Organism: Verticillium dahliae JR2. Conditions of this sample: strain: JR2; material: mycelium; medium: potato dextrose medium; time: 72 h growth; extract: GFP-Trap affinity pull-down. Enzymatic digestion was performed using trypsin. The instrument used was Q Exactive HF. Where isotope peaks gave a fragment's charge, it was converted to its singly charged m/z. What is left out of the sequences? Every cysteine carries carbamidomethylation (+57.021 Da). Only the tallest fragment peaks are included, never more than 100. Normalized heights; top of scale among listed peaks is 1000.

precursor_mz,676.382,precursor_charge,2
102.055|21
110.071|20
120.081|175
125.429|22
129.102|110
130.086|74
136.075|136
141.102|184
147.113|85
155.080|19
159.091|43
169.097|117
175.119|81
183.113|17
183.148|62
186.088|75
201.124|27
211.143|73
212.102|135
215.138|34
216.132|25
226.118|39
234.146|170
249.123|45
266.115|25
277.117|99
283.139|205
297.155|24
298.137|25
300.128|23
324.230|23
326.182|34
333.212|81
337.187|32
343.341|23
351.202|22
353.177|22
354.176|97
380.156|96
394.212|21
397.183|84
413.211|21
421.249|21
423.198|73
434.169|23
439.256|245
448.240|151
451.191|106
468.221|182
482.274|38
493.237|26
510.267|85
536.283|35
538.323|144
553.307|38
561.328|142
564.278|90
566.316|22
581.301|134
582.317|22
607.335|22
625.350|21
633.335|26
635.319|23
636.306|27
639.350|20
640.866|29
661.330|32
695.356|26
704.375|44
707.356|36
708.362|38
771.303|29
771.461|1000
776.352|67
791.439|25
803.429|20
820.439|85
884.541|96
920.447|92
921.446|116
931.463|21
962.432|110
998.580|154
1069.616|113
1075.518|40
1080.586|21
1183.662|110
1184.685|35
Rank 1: APNANIPIIDVSK
Confidence in the match: almost certain
Theoretical neutral mass: 1350.7507 Da; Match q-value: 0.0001; Order not fixed by the main ion series: P7-I8
Annotated peaks: 147.113 = y1; 234.146 = y2; 333.212 = y3; 448.240 = y4; 561.328 = y5; 771.461 = y7; 884.541 = y8; 998.580 = y9; 1069.616 = y10; 1183.662 = y11; 640.866 = y12^2+; 169.097 = b2; 283.139 = b3; 354.176 = b4; 468.221 = b5; 581.301 = b6; 791.439 = b8; 129.102 = y1-H2O; 130.086 = y1-NH3; 216.132 = y2-H2O; 266.115 = b3-NH3; 451.191 = b5-NH3; 564.278 = b6-NH3; 661.330 = b7-NH3; 141.102 = a2; 326.182 = a4; 553.307 = a6; 183.148 = IP-CO internal; 186.088 = NA internal; 211.143 = IP internal; 212.102 = PN internal; 300.128 = NAN internal; 324.230 = IPI internal; 397.183 = PNAN internal; 413.211 = NANI internal; 439.256 = PIID internal; 510.267 = PNANI internal; 538.323 = PIIDV internal; 625.350 = PIIDVS internal